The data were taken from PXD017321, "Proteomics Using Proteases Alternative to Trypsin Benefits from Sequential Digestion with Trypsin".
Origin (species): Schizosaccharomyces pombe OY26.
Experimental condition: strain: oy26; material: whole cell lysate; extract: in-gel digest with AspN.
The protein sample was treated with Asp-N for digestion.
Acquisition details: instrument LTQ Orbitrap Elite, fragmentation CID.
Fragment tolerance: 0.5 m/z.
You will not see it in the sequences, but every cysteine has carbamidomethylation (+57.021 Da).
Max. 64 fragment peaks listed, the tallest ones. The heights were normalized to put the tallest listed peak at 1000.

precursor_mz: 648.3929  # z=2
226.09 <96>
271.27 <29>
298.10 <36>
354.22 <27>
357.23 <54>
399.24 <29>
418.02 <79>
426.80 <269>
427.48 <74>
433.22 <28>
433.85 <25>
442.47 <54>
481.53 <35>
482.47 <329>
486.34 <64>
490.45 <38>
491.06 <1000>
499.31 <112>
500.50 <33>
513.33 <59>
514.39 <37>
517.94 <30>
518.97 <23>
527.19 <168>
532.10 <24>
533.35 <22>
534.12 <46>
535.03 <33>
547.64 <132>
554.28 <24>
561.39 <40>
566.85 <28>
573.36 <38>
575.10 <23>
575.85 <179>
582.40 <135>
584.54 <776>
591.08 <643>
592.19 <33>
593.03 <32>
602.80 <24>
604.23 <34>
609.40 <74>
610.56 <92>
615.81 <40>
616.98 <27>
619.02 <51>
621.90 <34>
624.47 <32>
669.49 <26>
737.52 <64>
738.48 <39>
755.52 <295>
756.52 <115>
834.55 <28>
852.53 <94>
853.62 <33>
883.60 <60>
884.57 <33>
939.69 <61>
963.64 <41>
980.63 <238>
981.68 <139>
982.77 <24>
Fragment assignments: 357.23 y3 +PLK; 513.33 y4 +R; 755.52 y6 +KN; 883.60 y7 +K; 980.63 y8 +P; 491.06 y8++; 547.64 y9++ +L; 591.08 y10++ +S; 669.49 b6; 939.69 b8 +NR; 609.40 y5-H2O; 737.52 y6-H2O; 963.64 y8-NH3; 298.10 b3-H2O; 756.52 y6 M+1; 884.57 y7 M+1; 981.68 y8 M+1
First choice: DSLPKKNRPLK, probability 99%
Mods: none | Chemical formula: C57H102N18O16 | Calculated mass: 1294.7721 Da | Mass error: -0.7 ppm | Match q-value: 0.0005 | Protein match: Dihydrofolate reductase (dfr1, P36591) | Taxon: Schizosaccharomyces pombe | Observed mass: 1294.771 Da